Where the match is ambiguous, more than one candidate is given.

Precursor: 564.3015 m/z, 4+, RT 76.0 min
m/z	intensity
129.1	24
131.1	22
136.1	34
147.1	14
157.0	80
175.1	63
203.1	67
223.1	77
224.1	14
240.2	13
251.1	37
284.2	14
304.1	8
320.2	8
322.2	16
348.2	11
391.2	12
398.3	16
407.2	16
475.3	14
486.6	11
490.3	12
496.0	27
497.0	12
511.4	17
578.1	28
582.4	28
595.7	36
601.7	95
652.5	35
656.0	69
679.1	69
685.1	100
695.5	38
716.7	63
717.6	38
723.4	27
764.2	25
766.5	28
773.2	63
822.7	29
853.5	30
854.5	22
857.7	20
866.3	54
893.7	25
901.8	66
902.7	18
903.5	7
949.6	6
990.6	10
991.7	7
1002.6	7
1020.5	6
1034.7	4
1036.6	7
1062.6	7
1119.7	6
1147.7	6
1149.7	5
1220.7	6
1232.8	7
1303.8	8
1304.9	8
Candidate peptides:
  SDSYASVIKALEHSALAINHK	99%
Modifications: none
Chemical formula: C99H160N28O32
Calculated mass: 2253.1753 Da
Share of listed intensity explained: 62%
Cleavages seen: 20 of 20
Protein: CTP synthase 1 (CTPS1, P17812)
Protein positions: 311-331
Measured neutral mass: 2253.177 Da
Residues the ladder does not order: none
Fragment ions:
y_1-18 129.1
immonium Y 136.1
y_1 147.1
a_2 175.1
b_2 203.1
y_2 284.2
y_6^2+ 348.2
y_3 398.3
y_9^2+ 496.0
y_4 511.4
y_5 582.4
y_17^3+ 601.7
y_12^2+ 652.5
y_18^3+ 656.0
y_19^3+ 685.1
y_6 695.5
y_13^2+ 716.7
y_20^3+ 723.4
y_14-18^2+ 764.2
y_7 766.5
y_14^2+ 773.2
y_15^2+ 822.7
y_8 853.5
y_16^2+ 866.3
y_17^2+ 901.8
y_9 990.6
y_9 M+1 991.7
y_10 1119.7
y_11 1232.8
y_12 1303.8
y_12 M+1 1304.9

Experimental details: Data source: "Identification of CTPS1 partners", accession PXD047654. Species sampled: Homo sapiens. Experimental condition: strain: HEK293T; material: cells; extract: GFP-Trap immunoprecipitate, on-bead tryptic digest. Cleaved with trypsin. Spectra from Orbitrap Fusion, fragmentation method HCD. Fragment masses are of low resolution, good to about 0.5 m/z.